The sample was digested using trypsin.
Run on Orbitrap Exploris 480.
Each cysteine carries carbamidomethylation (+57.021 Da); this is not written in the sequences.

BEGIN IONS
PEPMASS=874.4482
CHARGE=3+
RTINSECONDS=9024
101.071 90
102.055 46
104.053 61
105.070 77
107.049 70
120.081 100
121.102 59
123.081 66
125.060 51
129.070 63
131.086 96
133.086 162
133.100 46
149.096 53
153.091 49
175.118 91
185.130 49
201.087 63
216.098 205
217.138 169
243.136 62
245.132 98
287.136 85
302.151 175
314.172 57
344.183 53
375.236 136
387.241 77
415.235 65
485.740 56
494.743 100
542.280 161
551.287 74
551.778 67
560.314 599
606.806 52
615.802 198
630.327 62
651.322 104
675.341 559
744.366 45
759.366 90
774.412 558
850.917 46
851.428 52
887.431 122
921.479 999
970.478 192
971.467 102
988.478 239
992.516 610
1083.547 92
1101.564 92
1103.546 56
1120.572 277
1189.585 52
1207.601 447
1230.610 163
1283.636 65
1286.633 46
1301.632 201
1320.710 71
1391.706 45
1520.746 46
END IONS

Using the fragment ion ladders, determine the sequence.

The precursor has m/z 874.4482 and charge 3+, which gives a neutral mass of 2620.323 Da.

Series: y; read from: C-terminus; start: water plus a proton (19.018):
y1 175.118: +156.100 = R
y3 375.236: +200.118 = a gap consistent with L/I + S, or T + V
y5 560.314: +185.078 = a gap consistent with A + N, or G + Q
y6 675.341: +115.027 = D
y7 774.412: +99.071 = V
y8 921.479: +147.067 = F
y9 992.516: +71.037 = A
y10 1120.572: +128.056 = Q
y11 1207.601: +87.029 = S
y13 1391.706: +184.105 = a gap consistent with A + L/I
y14 1520.746: +129.040 = E
Spacing between the final y ion and MH+: 1100.58 = unidentified residues

Beginning at a proton (1.007), read the b ions from the N-terminus:
b2 245.132: +244.125 = a gap consistent with F + P, or L/I + M
b3 302.151: +57.019 = G
b4 415.235: +113.084 = L/I
b6 630.327: +215.092 = a gap consistent with N + T, or Q + S
b7 759.366: +129.039 = E
b8 887.431: +128.065 = Q
b9 988.478: +101.047 = T
b10 1101.564: +113.086 = L/I
b11 1230.610: +129.046 = E
b12 1301.632: +71.022 = A

The complement of y 1207.601 lies 113.10 from b 1301.632: L/I

Sequence with mass gaps: [244.125 Da]GL[215.092 Da]EQTLEALSQAFVD[185.078 Da][200.118 Da]R. L stands for leucine or isoleucine, which have the same mass.

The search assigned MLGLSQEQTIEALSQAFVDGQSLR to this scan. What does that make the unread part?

- ML: calculated 244.125, observed 244.125
- SQ: calculated 215.091, observed 215.092
- GQ: calculated 185.080, observed 185.078
- SL: calculated 200.116, observed 200.118
Its calculated mass is 2620.317 Da, and the precursor gives 2620.323.

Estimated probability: 0.99
Fragment assignments:
101.071  immonium Q
102.055  immonium E
104.053  immonium M
120.081  immonium F
175.118  y(1)
185.130  int. AL
201.087  int. EA
216.098  int. SQ
217.138  a(2)
243.136  int. IE
245.132  b(2)
287.136  int. SQA
302.151  b(3)
314.172  int. IEA
344.183  int. TIE
375.236  y(3)
387.241  a(4)
415.235  b(4)
551.778  y(10)-H2O^2+
560.314  y(5)
630.327  b(6)
675.341  y(6)
759.366  b(7)
774.412  y(7)
887.431  b(8)
921.479  y(8)
970.478  b(9)-H2O
971.467  b(9)-NH3
988.478  b(9)
992.516  y(9)
1083.547  b(10)-H2O
1101.564  b(10)
1103.546  y(10)-NH3
1120.572  y(10)
1189.585  y(11)-H2O
1207.601  y(11)
1230.610  b(11)
1283.636  b(12)-H2O
1301.632  b(12)
1320.710  y(12)
1391.706  y(13)
1520.746  y(14)